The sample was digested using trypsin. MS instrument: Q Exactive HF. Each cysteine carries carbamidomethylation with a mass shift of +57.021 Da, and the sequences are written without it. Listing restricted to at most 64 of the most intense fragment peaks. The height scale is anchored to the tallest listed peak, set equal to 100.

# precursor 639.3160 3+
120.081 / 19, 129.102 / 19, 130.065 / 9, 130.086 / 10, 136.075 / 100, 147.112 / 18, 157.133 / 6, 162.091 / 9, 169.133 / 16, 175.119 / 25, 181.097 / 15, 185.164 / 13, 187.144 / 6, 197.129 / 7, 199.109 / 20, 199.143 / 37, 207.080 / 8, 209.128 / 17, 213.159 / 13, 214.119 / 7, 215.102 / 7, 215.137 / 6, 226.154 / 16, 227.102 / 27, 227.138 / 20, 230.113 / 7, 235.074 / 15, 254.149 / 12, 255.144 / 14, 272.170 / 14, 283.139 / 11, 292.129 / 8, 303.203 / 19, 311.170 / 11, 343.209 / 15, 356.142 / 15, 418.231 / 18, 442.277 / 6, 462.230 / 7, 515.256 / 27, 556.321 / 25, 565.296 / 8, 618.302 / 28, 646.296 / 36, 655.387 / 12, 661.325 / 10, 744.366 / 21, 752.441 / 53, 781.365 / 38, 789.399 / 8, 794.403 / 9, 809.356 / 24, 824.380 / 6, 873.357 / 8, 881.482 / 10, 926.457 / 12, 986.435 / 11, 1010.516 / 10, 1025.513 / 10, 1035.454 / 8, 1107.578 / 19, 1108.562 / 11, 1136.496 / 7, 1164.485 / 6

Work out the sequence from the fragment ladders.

The neutral mass is 1914.926 Da for the 3+ precursor at m/z 639.3160.

The y ladder begins at 19.018 (water plus a proton) and is read from the C-terminus:
y1 175.119: +156.101 = R
y2 272.170: +97.051 = P
y3 343.209: +71.039 = A
y4 442.277: +99.068 = V
y5 556.321: +114.044 = N
y6 655.387: +99.066 = V
y7 752.441: +97.054 = P
y8 881.482: +129.041 = E
y9 1010.516: +129.034 = E
y10 1107.578: +97.062 = P
Step from the last y ion to MH+: 808.36 = residues not identified by this step

The b ions, taken from the N-terminus, build up from a proton (1.007):
b? 515.256: +514.249 = residues not identified by this step
b? 646.296: +131.040 = M
b? 809.356: +163.060 = Y
b? 1035.454: +226.098 = possibly E + P (order not shown)

That gives <514.249>MYPEEPVNVAPR; these steps do not settle the rest.

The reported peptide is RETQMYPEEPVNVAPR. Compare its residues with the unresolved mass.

514.249: RETQ, 514.250 by calculation
Whole peptide: calculated 1914.926 Da, measured 1914.926.

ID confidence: very strong, 99%
Fragment assignments: 175.12: y1, 272.17: y2, 343.21: y3, 442.28: y4, 556.32: y5, 655.39: y6, 752.44: y7, 881.48: y8, 1010.52: y9, 1107.58: y10, 515.26: b4, 646.30: b5, 809.36: b6, 1035.45: b8, 255.14: y2-NH3, 618.30: a5, 781.37: a6, 311.17: int(PVN), 356.14: int(PEE), 136.08: imm. Y